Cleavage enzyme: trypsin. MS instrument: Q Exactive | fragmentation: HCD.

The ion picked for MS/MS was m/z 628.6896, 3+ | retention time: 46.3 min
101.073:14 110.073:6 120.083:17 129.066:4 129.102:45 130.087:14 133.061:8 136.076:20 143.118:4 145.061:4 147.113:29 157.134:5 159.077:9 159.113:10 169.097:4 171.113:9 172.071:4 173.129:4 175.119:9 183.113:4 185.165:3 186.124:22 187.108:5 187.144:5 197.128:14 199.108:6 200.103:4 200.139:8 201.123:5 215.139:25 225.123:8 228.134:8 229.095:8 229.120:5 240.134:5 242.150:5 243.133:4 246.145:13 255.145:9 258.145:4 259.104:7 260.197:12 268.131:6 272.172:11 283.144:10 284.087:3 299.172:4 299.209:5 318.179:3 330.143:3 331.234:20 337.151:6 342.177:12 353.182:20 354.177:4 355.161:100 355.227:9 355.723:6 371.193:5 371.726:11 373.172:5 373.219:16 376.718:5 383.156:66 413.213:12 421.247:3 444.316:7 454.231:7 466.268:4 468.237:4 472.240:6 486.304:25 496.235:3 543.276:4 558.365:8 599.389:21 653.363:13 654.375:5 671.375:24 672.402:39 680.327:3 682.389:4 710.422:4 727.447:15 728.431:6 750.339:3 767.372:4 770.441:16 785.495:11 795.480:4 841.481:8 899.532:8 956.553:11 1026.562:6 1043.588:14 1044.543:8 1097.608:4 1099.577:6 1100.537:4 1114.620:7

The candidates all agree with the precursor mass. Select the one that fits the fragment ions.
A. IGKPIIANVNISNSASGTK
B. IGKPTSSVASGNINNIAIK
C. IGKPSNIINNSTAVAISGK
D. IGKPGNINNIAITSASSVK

It is B, IGKPTSSVASGNINNIAIK. Count the b and y ions that match: 3 for A, 18 for B, 6 for C and 4 for D.

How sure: 99%
Ions assigned:
ion	m/z
y1-H2O	129.102
y1-NH3	130.087
a2	143.118
y1	147.113
b2	171.113
int(SVA-H2O)	240.134
int(SVA)	258.145
int(SGN)	259.104
y2	260.197
int(NIA)	299.172
b3	299.209
int(ASGN)	330.143
y3	331.234
int(NIN)	342.177
int(PTSS)	373.172
b8-H2O++	376.718
int(NNIA)	413.213
b9++	421.247
y4	444.316
int(PTSSV)	472.240
int(PTSSVA)	543.276
y5	558.365
b7-H2O	653.363
b7	671.375
y6	672.402
b8	770.441
y7	785.495
b9	841.481
y8	899.532
y9	956.553
y10-NH3	1026.562
y10	1043.588
y11-NH3	1097.608
b12	1099.577
y11	1114.620